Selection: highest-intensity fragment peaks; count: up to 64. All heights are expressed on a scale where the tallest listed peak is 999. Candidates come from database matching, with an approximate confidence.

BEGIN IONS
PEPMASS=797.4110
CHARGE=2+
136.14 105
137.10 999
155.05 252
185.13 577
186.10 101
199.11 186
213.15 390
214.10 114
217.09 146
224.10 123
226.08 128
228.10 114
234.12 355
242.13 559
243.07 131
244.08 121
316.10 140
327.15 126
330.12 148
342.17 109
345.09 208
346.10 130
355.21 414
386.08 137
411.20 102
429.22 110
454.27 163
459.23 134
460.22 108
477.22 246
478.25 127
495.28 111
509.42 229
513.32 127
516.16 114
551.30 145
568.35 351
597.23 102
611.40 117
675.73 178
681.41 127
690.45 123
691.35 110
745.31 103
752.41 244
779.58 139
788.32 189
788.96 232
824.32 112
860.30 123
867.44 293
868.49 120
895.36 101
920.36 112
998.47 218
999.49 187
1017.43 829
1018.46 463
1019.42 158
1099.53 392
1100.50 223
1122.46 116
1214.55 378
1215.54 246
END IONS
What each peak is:
  155.05 y1
  242.13 y2
  355.21 y3
  454.27 y4
  568.35 y5
  681.41 y6
  752.41 y7
  867.44 y8
  998.47 y9
  1099.53 y10
  1214.55 y11
  244.08 b2
  495.28 b4
  137.10 y1-H2O
  224.10 y2-H2O
  551.30 y5-NH3
  226.08 b2-H2O
  477.22 b4-H2O
  824.32 b7-H2O
  895.36 b8-H2O
  1122.46 b10-H2O
  788.32 precursor-H2O 2+
  868.49 y8 13C
  1100.50 y10 13C
  1215.54 y11 13C
Proposed peptides:
1. ENK(+8.01)DTMDAINVLSK(+8.01)	confident, 99%
Modified residues: a heavy SILAC label on K3 and a heavy SILAC label on K14
Chemical formula: C53[13C]12H112N14[15N]4O25S
Calculated mass: 1592.8051 Da
Organism: Homo sapiens
Precursor neutral mass: 1592.807 Da
Order not shown by the fragments: E1-N2

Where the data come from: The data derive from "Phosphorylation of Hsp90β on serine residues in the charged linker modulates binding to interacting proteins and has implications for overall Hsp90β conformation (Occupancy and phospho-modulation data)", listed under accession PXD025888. Sample organism: Homo sapiens. MS used: Orbitrap Fusion. MS2 resolution: low (0.5 m/z tolerance).